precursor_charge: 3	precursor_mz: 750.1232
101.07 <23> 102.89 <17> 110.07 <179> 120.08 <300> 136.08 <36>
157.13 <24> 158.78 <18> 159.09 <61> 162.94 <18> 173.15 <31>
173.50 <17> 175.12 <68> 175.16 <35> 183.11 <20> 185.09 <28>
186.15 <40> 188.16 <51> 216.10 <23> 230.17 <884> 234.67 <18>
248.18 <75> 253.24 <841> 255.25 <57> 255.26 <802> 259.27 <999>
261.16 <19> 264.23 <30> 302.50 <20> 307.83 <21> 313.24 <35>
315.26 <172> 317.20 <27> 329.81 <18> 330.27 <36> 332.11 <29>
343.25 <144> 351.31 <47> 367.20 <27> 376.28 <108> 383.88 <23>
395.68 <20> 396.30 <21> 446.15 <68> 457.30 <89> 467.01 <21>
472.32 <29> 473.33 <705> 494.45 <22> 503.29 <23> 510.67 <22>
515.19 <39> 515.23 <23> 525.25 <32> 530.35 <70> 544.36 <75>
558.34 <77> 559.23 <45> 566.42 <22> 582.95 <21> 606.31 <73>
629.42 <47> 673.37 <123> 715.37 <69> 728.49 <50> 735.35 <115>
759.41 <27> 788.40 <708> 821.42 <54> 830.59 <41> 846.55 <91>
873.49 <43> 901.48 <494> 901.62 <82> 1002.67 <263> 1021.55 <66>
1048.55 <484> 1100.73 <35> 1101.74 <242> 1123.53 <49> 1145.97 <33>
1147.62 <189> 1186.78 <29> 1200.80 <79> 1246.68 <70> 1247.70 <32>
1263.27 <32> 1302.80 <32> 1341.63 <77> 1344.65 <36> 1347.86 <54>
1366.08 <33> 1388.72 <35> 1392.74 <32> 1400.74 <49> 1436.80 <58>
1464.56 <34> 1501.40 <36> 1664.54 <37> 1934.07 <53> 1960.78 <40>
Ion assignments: y1 +K[+229.1629] 376.28, y2 +P 473.33, y3 +K[+229.1629] 830.59, y4 +A 901.62, y5 +T 1002.67, y6 +V 1101.74, y7 +V 1200.80, b1 +[+229.1629]-I 343.25, b2 +N 457.30, b3 +T 558.34, b4 +D 673.37, b5 +D 788.40, b6 +L 901.48, b7 +F 1048.55, b8 +V 1147.62, b9 +V 1246.68, a1 315.26, a3 530.35, a6 873.49, int(NT) 216.10, int(LF) 261.16, int(TDD) 332.11, int(NTDD) 446.15, int(VTAK[+229.1629]) 629.42, imm(F) 120.08, whole tag 230.17
Top candidate: [+229.1629]-INTDDLFVVTAK[+229.1629]PK[+229.1629]
Match confidence: very strong, 99%
Modifications: a TMT 6/10/11-plex tag on the N-terminus, a TMT 6/10/11-plex tag on K12 and a TMT 6/10/11-plex tag on K14
Calculated mass: 2247.3447 Da
Precursor error: +1.4 ppm
Cleavages seen: 13 of 13
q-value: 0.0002
Measured neutral mass: 2247.348 Da
Residues whose order the peaks leave open: none

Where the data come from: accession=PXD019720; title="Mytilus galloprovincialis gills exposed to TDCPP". In terms of species, the sample is from Mytilus galloprovincialis. Experimental condition: run type: fraction series; material: gills; mixed conditions: control, solvent control (acetone) and TDCPP 10 µg/L at 7 and 28 days; extract: high pH reversed-phase peptide fraction; fraction: fraction 7. The digest was prepared with trypsin. Instrument for these spectra: LTQ Orbitrap Elite.